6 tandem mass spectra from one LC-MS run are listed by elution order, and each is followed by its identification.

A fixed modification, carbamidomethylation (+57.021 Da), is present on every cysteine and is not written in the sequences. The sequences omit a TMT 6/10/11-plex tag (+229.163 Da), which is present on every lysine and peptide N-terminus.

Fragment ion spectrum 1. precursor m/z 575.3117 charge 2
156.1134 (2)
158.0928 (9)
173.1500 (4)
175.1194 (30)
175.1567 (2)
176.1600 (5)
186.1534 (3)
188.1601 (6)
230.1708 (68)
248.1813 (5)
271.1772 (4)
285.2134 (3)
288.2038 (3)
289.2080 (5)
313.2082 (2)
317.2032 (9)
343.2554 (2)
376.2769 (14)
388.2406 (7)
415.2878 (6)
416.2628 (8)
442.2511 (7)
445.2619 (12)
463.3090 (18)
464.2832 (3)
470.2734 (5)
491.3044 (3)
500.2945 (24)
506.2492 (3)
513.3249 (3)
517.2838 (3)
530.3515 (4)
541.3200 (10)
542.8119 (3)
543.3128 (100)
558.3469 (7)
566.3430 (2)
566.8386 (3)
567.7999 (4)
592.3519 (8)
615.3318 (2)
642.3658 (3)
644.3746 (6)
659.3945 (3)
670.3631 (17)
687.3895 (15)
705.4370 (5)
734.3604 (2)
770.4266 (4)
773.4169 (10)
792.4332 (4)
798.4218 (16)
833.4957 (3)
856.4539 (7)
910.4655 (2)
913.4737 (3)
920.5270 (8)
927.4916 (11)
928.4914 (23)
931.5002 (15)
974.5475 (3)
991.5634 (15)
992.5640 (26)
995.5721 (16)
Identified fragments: 175.1194: y1 +R, 288.2038: y2 +L, 416.2628: y3 +Q, 644.3746: y5 +VE, 773.4169: y6 +E, 506.2492: b2 +M(+15.99)E, 734.3604: b4 +VE, 158.0928: y1-NH3, 271.1772: y2-NH3, 442.2511: b2-CH4SO, 541.3200: b3-CH4SO, 670.3631: b4-CH4SO, 798.4218: b5-CH4SO, 543.3128: prec-CH4SO(2+), 230.1708: intact tag
Hits: {"M(+15.99)EVEQLR": "90%"}
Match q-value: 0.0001 | Observed mass: 1148.609 Da

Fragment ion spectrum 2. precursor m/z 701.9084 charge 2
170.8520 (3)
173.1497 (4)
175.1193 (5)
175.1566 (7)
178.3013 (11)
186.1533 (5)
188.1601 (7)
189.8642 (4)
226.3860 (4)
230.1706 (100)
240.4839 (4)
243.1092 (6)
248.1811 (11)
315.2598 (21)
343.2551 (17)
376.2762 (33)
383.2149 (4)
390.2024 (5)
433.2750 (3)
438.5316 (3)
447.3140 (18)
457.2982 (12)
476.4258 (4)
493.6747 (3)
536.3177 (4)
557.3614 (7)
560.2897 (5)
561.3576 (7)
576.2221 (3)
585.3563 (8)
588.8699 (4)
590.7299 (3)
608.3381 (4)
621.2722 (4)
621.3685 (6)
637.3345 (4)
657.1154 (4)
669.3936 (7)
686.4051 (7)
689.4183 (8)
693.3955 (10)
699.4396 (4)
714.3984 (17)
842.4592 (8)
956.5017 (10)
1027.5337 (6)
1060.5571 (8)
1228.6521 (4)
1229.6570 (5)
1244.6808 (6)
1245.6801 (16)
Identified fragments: 376.2762: y1 +K, 447.3140: y2 +A, 561.3576: y3 +N, 689.4183: y4 +Q, 1060.5571: y7 +NQE, 343.2551: b1 +L, 457.2982: b2 +N, 585.3563: b3 +Q, 714.3984: b4 +E, 842.4592: b5 +Q, 956.5017: b6 +N, 1027.5337: b7 +A, 315.2598: a1, 557.3614: a3, 686.4051: a4, 693.3955: prec-NH3(2+), 243.1092: NQ internal, 230.1706: intact tag
Hits: {"LNQEQNAK": "99%"}
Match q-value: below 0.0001 | Observed mass: 1401.802 Da

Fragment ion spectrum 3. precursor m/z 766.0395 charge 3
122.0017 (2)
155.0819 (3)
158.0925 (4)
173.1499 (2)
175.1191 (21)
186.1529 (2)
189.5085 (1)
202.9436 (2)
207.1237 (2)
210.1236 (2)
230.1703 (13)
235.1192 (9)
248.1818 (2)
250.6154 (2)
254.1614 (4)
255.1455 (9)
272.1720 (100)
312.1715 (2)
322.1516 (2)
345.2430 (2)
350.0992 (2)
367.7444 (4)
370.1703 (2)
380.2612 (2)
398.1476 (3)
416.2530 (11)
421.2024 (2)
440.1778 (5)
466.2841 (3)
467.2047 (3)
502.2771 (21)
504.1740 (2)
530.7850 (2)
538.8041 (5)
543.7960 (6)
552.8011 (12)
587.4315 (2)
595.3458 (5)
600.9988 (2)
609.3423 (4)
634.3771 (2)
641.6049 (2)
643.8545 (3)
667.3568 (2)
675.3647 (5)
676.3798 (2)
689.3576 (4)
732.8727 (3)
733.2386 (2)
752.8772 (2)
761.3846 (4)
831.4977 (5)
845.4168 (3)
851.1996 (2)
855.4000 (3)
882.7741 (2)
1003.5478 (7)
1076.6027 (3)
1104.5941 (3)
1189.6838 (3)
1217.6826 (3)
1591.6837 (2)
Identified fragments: 175.1191: y1 +R, 272.1720: y2 +P, 587.4315: b1 +K, 831.4977: b3 +ED, 416.2530: b3(2+), 1003.5478: b5 +GD, 502.2771: b5(2+), 1104.5941: b6 +T, 552.8011: b6(2+), 1217.6826: b7 +I, 609.3423: b7(2+), 689.3576: b8(2+) +C, 732.8727: b9(2+) +S, 761.3846: b10(2+) +G, 158.0925: y1-NH3, 254.1614: y2-H2O, 255.1455: y2-NH3, 370.1703: y3-NH3, 855.4000: y9-CH4SO, 543.7960: b6-H2O(2+), 752.8772: b10-NH3(2+), 1076.6027: a6, 1189.6838: a7, 155.0819: GP internal, 350.0992: M(+15.99)SD internal, 504.1740: PGM(+15.99)SD internal, 230.1703: intact tag
Hits: {"KEDGDTICSGPGM(+15.99)SDPR": "99%"}
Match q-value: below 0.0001 | Observed mass: 2295.097 Da

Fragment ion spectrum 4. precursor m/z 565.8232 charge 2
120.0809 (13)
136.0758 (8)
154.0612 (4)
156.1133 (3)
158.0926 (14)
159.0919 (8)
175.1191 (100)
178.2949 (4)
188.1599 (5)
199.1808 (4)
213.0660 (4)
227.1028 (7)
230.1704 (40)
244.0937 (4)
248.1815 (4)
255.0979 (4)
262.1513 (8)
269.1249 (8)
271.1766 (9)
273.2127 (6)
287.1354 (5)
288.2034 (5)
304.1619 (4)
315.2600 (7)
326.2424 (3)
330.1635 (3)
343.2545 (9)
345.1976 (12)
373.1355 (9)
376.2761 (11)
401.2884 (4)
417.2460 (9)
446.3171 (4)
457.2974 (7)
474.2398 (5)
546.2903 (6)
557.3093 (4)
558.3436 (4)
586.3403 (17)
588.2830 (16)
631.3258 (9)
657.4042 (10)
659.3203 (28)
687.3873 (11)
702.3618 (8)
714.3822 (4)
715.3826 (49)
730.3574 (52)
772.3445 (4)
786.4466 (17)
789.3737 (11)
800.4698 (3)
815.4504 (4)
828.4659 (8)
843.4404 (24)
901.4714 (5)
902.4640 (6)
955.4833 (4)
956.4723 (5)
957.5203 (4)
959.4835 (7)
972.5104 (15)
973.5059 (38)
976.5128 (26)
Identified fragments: 175.1191: y1 +R, 288.2034: y2 +I, 401.2884: y3 +L, 657.4042: y6 +NAA, 786.4466: y7 +E, 345.1976: b1 +D, 474.2398: b2 +E, 588.2830: b3 +N, 659.3203: b4 +A, 730.3574: b5 +A, 843.4404: b6 +L, 158.0926: y1-NH3, 271.1766: y2-NH3, 631.3258: a4, 702.3618: a5, 815.4504: a6, 557.3093: prec-NH3(2+), 230.1704: intact tag
Hits: {"DENAALIR": "99%"}
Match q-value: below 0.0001 | Observed mass: 1129.632 Da
Probable second peptide in the scan: INEEIER, 2+, precursor 566.32. Ions: 304.1619: y2, 417.2460: y3, 457.2974: b2, 546.2903: y4, 586.3403: b3, 715.3826: b4, 789.3737: y6, 828.4659: b5

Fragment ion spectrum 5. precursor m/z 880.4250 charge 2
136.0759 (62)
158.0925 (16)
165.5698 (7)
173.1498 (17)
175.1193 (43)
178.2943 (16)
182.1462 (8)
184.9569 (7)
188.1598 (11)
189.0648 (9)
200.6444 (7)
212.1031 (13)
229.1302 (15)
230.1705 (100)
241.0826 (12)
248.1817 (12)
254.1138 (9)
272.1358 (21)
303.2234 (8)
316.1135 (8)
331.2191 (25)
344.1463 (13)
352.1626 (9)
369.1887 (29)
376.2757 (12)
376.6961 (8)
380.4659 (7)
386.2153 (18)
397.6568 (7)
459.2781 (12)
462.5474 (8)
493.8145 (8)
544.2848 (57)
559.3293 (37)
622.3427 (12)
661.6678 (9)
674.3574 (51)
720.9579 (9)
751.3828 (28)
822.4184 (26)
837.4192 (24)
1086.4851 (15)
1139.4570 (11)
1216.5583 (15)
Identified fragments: 175.1193: y1 +R, 386.2153: y3 +PN, 544.2848: y5 +AS, 1086.4851: y9, 331.2191: b1 +T, 559.3293: b3 +LD, 674.3574: b4 +D, 837.4192: b5 +Y, 1216.5583: b8 +YTD, 158.0925: y1-NH3, 272.1358: y2-NH3, 369.1887: y3-NH3, 303.2234: a1, 212.1031: PN internal, 344.1463: LDD internal, 136.0759: Y immonium, 230.1705: intact tag
Hits: {"TLDDYYTDASPNR": "99%"}
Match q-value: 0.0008 | Observed mass: 1758.835 Da

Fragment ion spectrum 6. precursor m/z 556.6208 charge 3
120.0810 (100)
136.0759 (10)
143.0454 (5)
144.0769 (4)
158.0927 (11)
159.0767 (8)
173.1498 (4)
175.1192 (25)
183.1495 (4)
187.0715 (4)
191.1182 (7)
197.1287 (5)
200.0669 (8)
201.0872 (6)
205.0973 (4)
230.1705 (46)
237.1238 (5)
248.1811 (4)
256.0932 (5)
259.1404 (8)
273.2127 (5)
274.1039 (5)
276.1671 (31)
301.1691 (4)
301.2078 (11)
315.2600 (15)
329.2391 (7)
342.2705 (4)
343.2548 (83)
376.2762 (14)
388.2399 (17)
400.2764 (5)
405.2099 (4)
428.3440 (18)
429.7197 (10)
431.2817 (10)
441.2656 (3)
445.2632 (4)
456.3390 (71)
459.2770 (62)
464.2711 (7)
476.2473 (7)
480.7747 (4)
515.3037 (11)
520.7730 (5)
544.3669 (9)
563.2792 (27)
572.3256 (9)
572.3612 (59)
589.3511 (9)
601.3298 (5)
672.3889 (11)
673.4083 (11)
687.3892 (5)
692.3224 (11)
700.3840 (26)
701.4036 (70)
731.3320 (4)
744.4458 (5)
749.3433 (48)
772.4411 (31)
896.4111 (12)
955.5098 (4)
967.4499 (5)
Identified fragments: 175.1192: y1 +R, 276.1671: y2 +T, 405.2099: y3 +E, 476.2473: y4 +A, 563.2792: y5 +S, 692.3224: y6 +E, 749.3433: y7 +G, 896.4111: y8 +F, 967.4499: y9 +A, 301.2078: b1 +A, 388.2399: b2 +S, 459.2770: b3 +A, 572.3612: b4 +L, 701.4036: b5 +E, 772.4411: b6 +A, 158.0927: y1-NH3, 259.1404: y2-NH3, 731.3320: y7-H2O, 441.2656: b3-H2O, 273.2127: a1, 431.2817: a3, 544.3669: a4, 673.4083: a5, 744.4458: a6, 159.0767: SA internal, 187.0715: GE internal, 201.0872: EA internal, 205.0973: FG internal, 256.0932: GES-H2O internal, 274.1039: GES internal, 120.0810: F immonium, 230.1705: intact tag
Hits: {"ASALEAFGESAETR": "99%"}
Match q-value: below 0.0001 | Observed mass: 1666.841 Da

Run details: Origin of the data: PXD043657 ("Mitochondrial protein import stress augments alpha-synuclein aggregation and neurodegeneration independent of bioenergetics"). Sampled organism(s): Mus musculus. Conditions of this sample: material: spinal cord, Triton X-100 insoluble fraction; extract: 0.5% Triton X-100 insoluble fraction. The protein sample was treated with trypsin for digestion. Tandem mass spectra were obtained on Orbitrap Fusion Lumos.